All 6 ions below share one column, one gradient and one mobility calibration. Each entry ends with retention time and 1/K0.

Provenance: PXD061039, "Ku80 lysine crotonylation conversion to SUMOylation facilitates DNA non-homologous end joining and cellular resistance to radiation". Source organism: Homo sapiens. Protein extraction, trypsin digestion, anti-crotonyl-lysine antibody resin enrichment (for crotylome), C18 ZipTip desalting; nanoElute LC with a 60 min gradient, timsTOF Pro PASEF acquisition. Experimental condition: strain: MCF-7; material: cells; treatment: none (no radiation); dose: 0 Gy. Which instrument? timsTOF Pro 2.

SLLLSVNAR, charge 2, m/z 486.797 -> 1/K0 0.851, RT 36.0 min
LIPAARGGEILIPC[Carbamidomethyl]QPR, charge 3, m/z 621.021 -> 1/K0 0.915, RT 37.5 min
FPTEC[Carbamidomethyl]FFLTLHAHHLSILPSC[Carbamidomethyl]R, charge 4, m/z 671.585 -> 1/K0 0.944, RT 49.9 min
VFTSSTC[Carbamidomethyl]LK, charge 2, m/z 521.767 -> 1/K0 0.848, RT 19.4 min
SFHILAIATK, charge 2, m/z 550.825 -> 1/K0 0.883, RT 37.1 min
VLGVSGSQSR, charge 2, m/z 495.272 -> 1/K0 0.841, RT 16.5 min